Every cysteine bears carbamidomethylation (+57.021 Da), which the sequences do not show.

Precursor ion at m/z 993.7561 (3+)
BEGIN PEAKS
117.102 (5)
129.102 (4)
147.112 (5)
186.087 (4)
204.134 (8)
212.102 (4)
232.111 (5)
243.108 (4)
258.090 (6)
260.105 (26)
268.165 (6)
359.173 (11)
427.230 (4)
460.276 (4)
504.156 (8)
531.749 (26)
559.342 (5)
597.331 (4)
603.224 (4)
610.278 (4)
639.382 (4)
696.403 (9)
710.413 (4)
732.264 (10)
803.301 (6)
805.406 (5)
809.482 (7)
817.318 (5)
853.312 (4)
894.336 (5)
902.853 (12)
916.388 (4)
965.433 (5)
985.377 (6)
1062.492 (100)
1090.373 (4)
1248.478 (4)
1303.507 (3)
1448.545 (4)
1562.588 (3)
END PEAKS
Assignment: VCVFGDASHCDEANANGIPCMDVEALK
Match probability: 90%
Alternative assignments: nothing close
Mass error: -6.8 ppm
Explained intensity: 77%
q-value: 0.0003
Residues the ladder does not order: V1-C2, F4-D11, E12-A13, N16-G17, M21-D22, E24-L26
Assigned peaks: 1062.492 (y9), 260.105 (b2), 531.749 (y9²⁺), 902.853 (b17²⁺), 359.173 (b3), 732.264 (int(PCMDVE)), 504.156 (int(PCMD)), 268.165 (int(GIP)), 258.090 (int(PC)), 894.336 (b17-NH3²⁺), 817.318 (b15²⁺), 805.406 (y7), 232.111 (a2), 147.112 (y1), 965.433 (y8), 559.342 (y5), 1448.545 (b13), 129.102 (y1-H2O), 460.276 (y4), 186.087 (int(AN)), 603.224 (int(PCMDV)), 243.108 (int(ANG)), 1248.478 (b11), 1562.588 (b14)

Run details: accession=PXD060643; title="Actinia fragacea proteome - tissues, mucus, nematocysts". Organism of origin: Actinia fragacea. Sample conditions: material: nematocysts; extract: SDT buffer protein extract, trypsin digest. The sample was digested using trypsin. Analysis was carried out on Q Exactive HF.